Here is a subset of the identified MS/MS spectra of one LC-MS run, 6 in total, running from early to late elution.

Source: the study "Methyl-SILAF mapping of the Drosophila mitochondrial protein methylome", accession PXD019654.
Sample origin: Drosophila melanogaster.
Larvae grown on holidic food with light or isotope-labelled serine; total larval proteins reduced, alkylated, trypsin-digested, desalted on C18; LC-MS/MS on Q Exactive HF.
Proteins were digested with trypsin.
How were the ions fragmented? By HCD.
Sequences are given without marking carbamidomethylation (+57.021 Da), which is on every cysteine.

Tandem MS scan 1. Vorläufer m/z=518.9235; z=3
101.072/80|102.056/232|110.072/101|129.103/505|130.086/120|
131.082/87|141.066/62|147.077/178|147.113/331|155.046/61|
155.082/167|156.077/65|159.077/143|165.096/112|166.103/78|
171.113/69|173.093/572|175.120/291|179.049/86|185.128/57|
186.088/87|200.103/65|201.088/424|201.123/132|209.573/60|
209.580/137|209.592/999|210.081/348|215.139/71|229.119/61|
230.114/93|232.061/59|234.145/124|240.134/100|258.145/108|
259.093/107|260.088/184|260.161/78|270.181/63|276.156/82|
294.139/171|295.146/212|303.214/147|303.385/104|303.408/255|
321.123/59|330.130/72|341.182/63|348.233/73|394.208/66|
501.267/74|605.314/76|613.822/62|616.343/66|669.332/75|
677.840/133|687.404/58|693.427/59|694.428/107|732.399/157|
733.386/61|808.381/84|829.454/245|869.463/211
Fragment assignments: 173.09 [a(2)], 201.09 [b(2)], 175.12 [y(1)], 102.06 [Imm-E], 869.46 [y(7)], 732.40 [y(6)], 303.21 [y(2)], 677.84 [y(11)++], 110.07 [Imm-H], 101.07 [Imm-Q], 669.33 [y(11)-NH3++], 330.13 [b(3)]
Shortlist:
1. AEEVEQHNSVEKR - very strong
Chemical formula: C63H103N21O25 | From protein: Sulfite oxidase, mitochondrial (shop, Q9VWP4) | Precursor neutral mass: 1553.749 Da

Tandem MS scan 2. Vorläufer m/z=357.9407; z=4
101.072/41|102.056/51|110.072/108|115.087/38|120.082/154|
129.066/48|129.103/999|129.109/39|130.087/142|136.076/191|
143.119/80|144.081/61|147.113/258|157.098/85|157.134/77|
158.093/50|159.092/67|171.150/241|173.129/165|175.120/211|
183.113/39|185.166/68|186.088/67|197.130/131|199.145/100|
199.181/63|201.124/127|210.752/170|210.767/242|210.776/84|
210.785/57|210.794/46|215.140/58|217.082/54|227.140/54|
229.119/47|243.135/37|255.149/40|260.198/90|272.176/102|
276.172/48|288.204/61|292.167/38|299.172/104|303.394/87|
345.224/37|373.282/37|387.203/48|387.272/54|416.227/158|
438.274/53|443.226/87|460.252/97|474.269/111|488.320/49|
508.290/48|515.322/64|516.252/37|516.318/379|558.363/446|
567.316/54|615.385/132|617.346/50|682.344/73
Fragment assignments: 129.10 [y(1)-H2O], 147.11 [y(1)], 136.08 [Imm-Y], 120.08 [Imm-F], 130.09 [y(1)-NH3], 682.34 [y(5)], 567.32 [y(4)], 438.27 [y(3)], 102.06 [Imm-E], 276.17 [b(2)], 387.20 [b(3)-H2O], 101.07 [Imm-Q], 516.25 [b(4)-NH3]
Shortlist:
1. KFEQLTDEYKK - strong
Chemical formula: C65H101N15O21 | Precursor neutral mass: 1427.734 Da

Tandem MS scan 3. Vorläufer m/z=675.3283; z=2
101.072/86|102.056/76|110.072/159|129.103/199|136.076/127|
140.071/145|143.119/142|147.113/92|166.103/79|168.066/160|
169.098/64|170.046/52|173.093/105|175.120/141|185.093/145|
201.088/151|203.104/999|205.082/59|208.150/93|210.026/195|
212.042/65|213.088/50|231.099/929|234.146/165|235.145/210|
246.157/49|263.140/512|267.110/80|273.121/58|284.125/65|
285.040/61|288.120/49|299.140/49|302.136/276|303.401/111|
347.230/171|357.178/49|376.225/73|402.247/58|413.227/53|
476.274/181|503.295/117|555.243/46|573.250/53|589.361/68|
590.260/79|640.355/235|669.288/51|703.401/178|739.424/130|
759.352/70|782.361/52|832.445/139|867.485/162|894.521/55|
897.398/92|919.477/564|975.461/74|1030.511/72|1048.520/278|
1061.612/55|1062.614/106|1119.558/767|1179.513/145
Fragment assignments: 203.10 [a(2)], 231.10 [b(2)], 1119.56 [y(10)], 919.48 [y(8)], 1048.52 [y(9)], 302.14 [b(3)], 129.10 [y(1)-H2O], 476.27 [y(4)], 703.40 [y(6)], 347.23 [y(3)], 234.15 [y(2)], 201.09 [int EA], 832.45 [y(7)], 173.09 [int EA-CO], 147.11 [y(1)], 102.06 [Imm-E], 1030.51 [y(9)-H2O], 589.36 [y(5)], 284.13 [b(3)-H2O], 213.09 [b(2)-H2O], 288.12 [int AES], 357.18 [int ENL]
Shortlist:
1. TEAESENLELSK - very strong
Chemical formula: C55H92N14O25 | From protein: GH05406p (mRpS30, Q9VXP3) | Precursor neutral mass: 1348.642 Da

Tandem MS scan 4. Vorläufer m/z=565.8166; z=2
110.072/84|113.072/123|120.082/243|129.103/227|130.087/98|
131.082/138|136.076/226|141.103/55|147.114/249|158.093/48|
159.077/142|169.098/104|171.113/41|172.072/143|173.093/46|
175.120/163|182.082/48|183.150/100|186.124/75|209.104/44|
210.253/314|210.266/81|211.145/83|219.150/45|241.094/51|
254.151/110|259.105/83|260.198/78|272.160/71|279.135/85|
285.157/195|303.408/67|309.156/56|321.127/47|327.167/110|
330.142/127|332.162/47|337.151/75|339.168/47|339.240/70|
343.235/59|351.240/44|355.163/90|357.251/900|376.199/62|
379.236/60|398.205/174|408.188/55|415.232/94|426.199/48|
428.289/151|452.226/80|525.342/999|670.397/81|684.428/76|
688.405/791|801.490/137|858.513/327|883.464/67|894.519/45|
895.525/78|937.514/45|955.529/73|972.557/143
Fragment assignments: 525.34 [y(5)], 357.25 [y(3)], 688.41 [y(6)], 858.51 [y(8)], 147.11 [y(1)], 129.10 [y(1)-H2O], 136.08 [Imm-Y], 285.16 [int NGL], 428.29 [y(4)], 972.56 [y(9)], 172.07 [int NG], 159.08 [b(2)], 131.08 [a(2)], 801.49 [y(7)], 330.14 [b(4)], 169.10 [int PA], 183.15 [int PL-CO], 130.09 [y(1)-NH3], 259.11 [int SNG], 211.15 [int PL], 260.20 [y(2)], 955.53 [y(9)-NH3], 339.24 [y(3)-H2O], 379.24 [int PAPL], 141.10 [int PA-CO], 241.09 [int SNG-H2O], 426.20 [b(5)-NH3], 332.16 [int YPA], 171.11 [int GL]
Shortlist:
1. ASNGLYPAPLK - very strong
Chemical formula: C52H83N13O15 | From protein: Trifunctional enzyme subunit alpha, mitochondrial (Mtpalpha, Q9V397) | Precursor neutral mass: 1129.619 Da

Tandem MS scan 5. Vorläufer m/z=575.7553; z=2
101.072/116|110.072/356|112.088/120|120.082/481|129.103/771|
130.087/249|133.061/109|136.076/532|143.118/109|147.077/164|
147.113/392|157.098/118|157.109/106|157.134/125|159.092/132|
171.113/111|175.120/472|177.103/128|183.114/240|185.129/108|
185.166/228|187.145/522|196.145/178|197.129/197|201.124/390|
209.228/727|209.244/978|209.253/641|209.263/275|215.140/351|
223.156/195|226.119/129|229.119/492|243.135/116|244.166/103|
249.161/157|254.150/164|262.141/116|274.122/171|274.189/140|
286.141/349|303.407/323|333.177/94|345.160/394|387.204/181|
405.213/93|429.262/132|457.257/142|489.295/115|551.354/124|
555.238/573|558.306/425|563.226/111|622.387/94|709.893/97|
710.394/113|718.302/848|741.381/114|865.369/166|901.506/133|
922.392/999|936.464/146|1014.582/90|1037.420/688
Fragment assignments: 922.39 [y(7)], 718.30 [y(5)], 1037.42 [y(8)], 555.24 [y(4)], 136.08 [Imm-Y], 229.12 [b(2)], 120.08 [Imm-F], 175.12 [y(1)], 201.12 [a(2)], 286.14 [b(3)], 865.37 [y(6)], 112.09 [Imm-R-NH3], 157.11 [y(1)-H2O]
Shortlist:
1. IDGFYGCYR - very strong
Chemical formula: C52H71N13O15S | From protein: LD43650p (Mtch, Q9V3Y4) | Precursor neutral mass: 1149.496 Da

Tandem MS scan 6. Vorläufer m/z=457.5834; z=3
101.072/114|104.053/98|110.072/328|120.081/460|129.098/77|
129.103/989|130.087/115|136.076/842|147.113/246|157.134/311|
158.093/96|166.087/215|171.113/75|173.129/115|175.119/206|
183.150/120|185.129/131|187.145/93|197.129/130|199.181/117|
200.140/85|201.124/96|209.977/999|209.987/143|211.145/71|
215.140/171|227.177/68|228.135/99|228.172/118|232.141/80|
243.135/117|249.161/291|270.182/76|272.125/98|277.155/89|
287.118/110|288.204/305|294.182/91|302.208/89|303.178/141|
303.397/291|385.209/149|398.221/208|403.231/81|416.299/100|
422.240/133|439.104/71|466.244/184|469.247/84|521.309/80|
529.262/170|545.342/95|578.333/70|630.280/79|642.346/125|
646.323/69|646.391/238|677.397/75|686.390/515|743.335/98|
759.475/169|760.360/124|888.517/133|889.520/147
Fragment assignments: 157.13 [a(2)], 288.20 [y(2)], 175.12 [y(1)], 385.21 [b(4)], 185.13 [b(2)], 760.36 [y(6)], 228.17 [a(3)], 743.34 [y(6)-NH3], 158.09 [y(1)-NH3], 403.23 [y(3)], 646.32 [y(5)]
Shortlist:
1. IAAEILNNEDLR - strong
Chemical formula: C58H99N17O21 | Precursor neutral mass: 1369.728 Da